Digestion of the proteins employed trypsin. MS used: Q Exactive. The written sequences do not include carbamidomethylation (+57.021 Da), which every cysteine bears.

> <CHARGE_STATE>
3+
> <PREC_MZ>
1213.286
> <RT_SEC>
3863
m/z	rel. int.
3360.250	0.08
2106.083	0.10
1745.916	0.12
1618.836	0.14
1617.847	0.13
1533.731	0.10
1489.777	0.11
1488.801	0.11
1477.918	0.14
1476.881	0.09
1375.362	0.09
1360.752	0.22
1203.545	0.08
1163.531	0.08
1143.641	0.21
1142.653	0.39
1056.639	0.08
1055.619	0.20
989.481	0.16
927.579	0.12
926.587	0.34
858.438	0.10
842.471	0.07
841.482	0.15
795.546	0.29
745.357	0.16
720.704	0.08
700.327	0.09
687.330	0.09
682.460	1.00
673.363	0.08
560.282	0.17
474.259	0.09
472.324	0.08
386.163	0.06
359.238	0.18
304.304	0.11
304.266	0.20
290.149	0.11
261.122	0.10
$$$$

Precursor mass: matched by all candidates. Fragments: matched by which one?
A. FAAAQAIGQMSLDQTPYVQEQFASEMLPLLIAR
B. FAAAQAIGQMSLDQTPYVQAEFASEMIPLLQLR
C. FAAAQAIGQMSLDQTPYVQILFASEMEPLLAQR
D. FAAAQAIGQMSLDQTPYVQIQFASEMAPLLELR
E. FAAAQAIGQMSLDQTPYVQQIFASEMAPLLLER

A

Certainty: 0.99
Peak identities:
  682.460 y(6)
  1142.653 y(10)
  926.587 y(8)
  795.546 y(7)
  1360.752 y(12)
  1055.619 y(9)
  359.238 y(3)
  560.282 b(6)
  989.481 b(10)
  1617.847 y(14)
  1745.916 y(15)
  1488.801 y(13)
  290.149 b(3)
  1533.731 b(15)
  858.438 b(9)
  261.122 internal PY
  472.324 y(4)
  673.363 b(7)
  386.163 internal QEQ